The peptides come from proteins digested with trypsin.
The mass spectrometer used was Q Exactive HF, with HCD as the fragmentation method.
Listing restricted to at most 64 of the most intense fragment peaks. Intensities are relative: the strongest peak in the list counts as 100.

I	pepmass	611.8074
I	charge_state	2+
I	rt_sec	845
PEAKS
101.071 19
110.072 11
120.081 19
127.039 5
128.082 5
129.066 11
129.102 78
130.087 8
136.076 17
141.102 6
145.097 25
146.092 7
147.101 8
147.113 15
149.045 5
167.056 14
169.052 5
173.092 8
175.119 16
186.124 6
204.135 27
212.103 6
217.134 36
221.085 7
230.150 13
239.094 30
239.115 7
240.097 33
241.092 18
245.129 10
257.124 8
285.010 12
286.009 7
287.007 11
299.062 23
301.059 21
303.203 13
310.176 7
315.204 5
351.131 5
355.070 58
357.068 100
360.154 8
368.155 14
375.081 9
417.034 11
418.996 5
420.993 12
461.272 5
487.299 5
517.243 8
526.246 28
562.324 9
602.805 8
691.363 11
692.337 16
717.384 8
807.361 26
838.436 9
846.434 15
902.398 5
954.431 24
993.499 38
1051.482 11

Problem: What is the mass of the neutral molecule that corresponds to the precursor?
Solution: Subtract 1.00728 from the m/z and multiply the result by 2: 1221.600 Da.

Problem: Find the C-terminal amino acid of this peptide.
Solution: It is lysine (K).

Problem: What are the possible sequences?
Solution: QQQFETSAVGK (prob. 99%)

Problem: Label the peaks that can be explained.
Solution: {"129.102": "y1-H2O", "240.097": "b2-NH3", "204.135": "y2", "120.081": "immonium F", "101.071": "a1", "147.113": "y1", "368.155": "b3-NH3", "303.203": "y3", "691.363": "y7", "562.324": "y6", "838.436": "y8", "130.087": "y1-NH3", "257.124": "b2", "602.805": "p-H2O^2", "239.115": "b2-H2O", "186.124": "y2-H2O", "461.272": "y5", "902.398": "b8-H2O"}

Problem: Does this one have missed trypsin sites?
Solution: No, none.

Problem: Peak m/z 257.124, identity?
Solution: m/z 257.124 is identified as b2, representing the first 2 residues (QQ), charge 1+.

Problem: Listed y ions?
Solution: y1, y2, y3, y5, y6, y7 and y8.

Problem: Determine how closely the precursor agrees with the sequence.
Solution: m/z calculated: 611.8068. Resulting error: +1.0 ppm.